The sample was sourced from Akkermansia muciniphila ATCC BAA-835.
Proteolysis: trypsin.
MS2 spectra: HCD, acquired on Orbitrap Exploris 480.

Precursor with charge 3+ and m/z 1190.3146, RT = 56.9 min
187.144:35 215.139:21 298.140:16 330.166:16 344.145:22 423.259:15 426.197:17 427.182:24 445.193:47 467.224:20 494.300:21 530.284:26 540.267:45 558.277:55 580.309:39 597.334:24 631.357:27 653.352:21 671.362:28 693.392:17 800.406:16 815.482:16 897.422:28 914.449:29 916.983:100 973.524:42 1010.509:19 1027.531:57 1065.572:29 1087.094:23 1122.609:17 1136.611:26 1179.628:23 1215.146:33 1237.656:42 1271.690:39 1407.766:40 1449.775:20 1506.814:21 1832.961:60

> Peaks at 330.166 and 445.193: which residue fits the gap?
gap=115.027; residue=aspartate (D); residue mass=115.027

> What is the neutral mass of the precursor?
3567.922 Da, which is the difference m/z − 1.00728 multiplied by 3.

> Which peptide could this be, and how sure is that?
1. TLDDLIENIIANAGGILPEAQGLTASYALHAYLK: high

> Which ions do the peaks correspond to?
187.144 a2+, 215.139 b2+, 298.140 int PEA, 330.166 b3+, 344.145 int LDD, 423.259 y3+, 426.197 int PEAQ, 427.182 b4-H2O+, 445.193 b4+, 494.300 y4+, 530.284 a5+, 540.267 b5-H2O+, 558.277 b5+, 631.357 y5+, 653.352 b6-H2O+, 671.362 b6+, 800.406 b7+, 815.482 y7+, 897.422 b8-NH3+, 914.449 b8+, 916.983 y17++, 973.524 y18++, 1010.509 b9-NH3+, 1027.531 b9+, 1065.572 y9+, 1087.094 y21++, 1122.609 y22++, 1136.611 y10+, 1179.628 y23++, 1215.146 y24++, 1237.656 y11+, 1271.690 y25++, 1407.766 y13+, 1449.775 y28++, 1832.961 y17+

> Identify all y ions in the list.
y3, y4, y5, y7, y9, y10, y11, y13, y17, y18, y21, y22, y23, y24, y25 and y28.

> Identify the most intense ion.
You are looking at y17++ at m/z 916.983, which corresponds to the last 17 residues (PEAQGLTASYALHAYLK), charge 2+.

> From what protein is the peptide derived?
Vitamin B12-dependent ribonucleotide reductase (Amuc_1970, B2UNR7), residues 613 to 646.

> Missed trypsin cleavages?
Missed sites: 0.